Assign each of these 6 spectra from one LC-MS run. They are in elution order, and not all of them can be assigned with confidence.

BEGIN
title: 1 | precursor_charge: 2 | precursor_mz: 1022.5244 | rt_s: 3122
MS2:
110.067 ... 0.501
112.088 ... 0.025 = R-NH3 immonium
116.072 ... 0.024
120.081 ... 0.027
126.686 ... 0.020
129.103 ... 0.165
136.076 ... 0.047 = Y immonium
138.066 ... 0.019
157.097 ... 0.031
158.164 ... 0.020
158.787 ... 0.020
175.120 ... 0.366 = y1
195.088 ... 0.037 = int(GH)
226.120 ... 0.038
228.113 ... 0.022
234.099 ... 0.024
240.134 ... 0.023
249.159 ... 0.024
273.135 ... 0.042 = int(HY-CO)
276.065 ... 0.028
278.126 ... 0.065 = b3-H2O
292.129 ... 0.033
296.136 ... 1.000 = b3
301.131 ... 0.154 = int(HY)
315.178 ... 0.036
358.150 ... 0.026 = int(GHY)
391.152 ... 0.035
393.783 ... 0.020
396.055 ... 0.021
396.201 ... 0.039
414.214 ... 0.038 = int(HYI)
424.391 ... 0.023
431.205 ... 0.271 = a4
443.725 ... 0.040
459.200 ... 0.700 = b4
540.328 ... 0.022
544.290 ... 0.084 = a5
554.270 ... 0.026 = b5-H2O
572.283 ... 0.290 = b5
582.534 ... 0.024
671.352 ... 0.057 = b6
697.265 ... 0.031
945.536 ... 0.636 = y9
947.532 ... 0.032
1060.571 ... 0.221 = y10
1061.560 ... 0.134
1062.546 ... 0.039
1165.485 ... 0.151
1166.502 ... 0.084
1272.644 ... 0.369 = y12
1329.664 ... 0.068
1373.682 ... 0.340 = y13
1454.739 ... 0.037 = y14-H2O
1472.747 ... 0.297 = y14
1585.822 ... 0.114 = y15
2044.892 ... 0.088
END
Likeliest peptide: TGHYIVTPDN(deam)GTLTLVADR
ID confidence: very likely, 90%
Lower-ranked matches: none
Formula: C89H142N24O31
Matched intensity: 73%
Bonds covered: 8 of 18

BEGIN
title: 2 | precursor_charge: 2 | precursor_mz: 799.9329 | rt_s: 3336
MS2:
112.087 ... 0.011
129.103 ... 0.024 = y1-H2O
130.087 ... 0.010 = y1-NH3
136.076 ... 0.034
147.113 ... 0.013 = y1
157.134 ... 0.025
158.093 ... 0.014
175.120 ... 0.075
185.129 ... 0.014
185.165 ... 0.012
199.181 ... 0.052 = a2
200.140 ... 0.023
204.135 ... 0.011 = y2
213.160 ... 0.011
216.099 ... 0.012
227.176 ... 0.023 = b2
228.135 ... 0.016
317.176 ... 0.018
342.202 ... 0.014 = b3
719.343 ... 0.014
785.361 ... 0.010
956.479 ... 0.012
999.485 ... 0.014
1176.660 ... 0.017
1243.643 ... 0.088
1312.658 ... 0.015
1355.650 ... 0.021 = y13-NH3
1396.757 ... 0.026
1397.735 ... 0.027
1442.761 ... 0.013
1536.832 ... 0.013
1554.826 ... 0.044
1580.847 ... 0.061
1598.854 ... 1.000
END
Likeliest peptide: LLDVQNLNAGLEDGK
ID confidence: long shot, 15%
Lower-ranked matches: LIENLTLGSAAVGYR and a sodium ion in place of a proton (+21.982 Da), position not fixed by the fragments, long shot, 10%
More than one peptide fits the precursor and some of the fragments.

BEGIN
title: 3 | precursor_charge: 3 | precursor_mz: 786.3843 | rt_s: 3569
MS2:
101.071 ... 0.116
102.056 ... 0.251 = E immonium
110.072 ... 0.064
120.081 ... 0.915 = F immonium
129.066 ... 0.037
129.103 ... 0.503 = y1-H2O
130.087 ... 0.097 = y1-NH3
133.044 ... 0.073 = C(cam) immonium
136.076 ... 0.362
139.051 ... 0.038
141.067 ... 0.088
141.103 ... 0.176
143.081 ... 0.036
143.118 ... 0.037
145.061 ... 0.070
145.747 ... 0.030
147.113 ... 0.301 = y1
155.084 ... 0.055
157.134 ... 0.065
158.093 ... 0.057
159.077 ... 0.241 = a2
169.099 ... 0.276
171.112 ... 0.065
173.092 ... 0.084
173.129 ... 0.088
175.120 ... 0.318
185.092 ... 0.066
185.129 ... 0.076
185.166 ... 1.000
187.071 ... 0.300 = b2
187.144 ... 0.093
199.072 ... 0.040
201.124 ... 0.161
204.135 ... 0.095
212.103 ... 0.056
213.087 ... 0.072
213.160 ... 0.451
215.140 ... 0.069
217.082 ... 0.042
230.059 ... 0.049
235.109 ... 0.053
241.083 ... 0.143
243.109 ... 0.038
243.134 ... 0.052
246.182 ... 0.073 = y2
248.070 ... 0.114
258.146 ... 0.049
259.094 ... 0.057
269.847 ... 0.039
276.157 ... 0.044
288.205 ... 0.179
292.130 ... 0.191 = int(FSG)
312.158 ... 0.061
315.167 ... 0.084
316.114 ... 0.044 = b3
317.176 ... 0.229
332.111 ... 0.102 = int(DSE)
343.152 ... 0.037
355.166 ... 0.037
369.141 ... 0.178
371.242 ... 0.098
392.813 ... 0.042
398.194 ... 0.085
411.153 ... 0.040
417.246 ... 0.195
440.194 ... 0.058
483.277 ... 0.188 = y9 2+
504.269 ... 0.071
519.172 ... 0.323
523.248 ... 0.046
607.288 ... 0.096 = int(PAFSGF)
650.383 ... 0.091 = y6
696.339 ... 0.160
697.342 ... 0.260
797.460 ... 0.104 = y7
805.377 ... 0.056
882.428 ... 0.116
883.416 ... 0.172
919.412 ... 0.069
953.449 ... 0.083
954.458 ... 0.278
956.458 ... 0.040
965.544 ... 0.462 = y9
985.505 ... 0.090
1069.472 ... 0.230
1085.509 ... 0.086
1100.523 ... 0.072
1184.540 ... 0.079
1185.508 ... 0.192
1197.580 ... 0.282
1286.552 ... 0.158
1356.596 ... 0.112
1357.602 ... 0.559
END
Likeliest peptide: GEEEC(cam)TIKIDSEPAFSGFIVK picked at isotope +1
ID confidence: likely, 80%
Lower-ranked matches: none

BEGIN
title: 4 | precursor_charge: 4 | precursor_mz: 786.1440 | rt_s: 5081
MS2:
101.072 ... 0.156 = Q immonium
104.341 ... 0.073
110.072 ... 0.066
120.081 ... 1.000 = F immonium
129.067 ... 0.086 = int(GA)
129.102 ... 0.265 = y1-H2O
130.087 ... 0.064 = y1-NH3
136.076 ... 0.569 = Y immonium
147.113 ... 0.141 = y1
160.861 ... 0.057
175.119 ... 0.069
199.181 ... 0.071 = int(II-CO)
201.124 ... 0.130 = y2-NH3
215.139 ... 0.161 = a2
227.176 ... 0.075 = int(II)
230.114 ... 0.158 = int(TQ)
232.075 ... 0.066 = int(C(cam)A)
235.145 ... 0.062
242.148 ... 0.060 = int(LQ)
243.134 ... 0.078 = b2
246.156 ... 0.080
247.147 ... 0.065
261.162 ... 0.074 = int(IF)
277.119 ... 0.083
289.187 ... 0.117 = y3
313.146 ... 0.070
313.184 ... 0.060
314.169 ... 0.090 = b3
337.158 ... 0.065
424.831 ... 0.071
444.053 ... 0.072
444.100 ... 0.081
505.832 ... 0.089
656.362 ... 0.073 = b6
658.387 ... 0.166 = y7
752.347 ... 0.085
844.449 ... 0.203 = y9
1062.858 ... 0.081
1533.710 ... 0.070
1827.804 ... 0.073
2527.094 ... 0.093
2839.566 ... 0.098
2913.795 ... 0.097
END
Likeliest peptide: ELALTQYQMGADIIFVC(cam)ASNAGEGALQAAK picked at isotope +1
ID confidence: toss-up, 60%
Lower-ranked matches: none

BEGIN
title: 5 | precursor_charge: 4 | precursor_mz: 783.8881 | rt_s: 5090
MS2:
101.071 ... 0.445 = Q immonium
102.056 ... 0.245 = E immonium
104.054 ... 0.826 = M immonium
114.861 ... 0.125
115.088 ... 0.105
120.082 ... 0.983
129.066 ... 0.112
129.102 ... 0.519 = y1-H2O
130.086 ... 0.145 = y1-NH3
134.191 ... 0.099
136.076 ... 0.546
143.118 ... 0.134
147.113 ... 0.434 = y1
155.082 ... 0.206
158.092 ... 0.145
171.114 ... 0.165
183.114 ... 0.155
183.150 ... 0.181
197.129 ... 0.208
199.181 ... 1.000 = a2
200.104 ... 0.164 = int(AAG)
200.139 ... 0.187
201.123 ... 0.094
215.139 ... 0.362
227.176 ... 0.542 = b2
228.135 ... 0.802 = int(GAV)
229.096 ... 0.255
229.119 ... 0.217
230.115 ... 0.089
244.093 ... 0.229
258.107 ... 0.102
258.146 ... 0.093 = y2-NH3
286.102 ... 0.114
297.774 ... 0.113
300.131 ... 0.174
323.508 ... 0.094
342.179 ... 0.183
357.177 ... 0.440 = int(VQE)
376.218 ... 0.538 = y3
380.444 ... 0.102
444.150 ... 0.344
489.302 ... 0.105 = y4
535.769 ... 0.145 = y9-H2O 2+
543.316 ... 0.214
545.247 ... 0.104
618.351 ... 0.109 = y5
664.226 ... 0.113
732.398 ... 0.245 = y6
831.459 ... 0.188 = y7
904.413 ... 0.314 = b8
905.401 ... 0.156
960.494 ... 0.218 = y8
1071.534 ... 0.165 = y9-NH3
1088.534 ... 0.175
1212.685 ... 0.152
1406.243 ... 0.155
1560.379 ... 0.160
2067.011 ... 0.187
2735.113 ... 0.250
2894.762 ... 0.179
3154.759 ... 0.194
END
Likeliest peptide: IITDSMNEMAAGAVQINN(deam)AVQEVNEITQK
ID confidence: long shot, 30%
Lower-ranked matches: IITDSMNEMAAGAVQIN(deam)NAVQEVNEITQK, long shot, 30%; IITDSMN(deam)EMAAGAVQINNAVQEVNEITQK, long shot, 15%; IITDSMNEMAAGAVQ(deam)INNAVQEVNEITQK, long shot, 5%

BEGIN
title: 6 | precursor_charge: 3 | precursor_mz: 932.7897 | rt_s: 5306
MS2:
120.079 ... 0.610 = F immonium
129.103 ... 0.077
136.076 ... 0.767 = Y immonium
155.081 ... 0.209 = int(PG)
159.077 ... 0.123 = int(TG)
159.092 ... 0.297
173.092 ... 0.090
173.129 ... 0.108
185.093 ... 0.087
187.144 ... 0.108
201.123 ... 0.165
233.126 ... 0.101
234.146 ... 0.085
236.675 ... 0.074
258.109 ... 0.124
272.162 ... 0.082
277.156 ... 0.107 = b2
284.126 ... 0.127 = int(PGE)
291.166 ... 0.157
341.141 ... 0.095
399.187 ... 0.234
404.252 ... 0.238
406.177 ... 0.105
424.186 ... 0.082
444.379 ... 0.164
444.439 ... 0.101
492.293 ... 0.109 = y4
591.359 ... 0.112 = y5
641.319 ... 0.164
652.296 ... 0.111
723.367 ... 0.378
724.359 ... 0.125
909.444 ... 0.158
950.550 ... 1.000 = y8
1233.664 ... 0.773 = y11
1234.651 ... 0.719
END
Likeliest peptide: YLEALETGM(ox)YEVFPGEPYVVGFLR picked at isotope +1
ID confidence: toss-up, 60%
Lower-ranked matches: none

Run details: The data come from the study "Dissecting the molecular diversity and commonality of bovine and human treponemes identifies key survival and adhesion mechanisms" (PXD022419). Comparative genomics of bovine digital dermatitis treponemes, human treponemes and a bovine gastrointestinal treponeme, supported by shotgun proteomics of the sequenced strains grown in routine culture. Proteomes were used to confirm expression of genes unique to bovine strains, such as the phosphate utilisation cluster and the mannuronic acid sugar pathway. Digestion of the proteins employed trypsin. The experiment used Q Exactive as its mass spectrometer.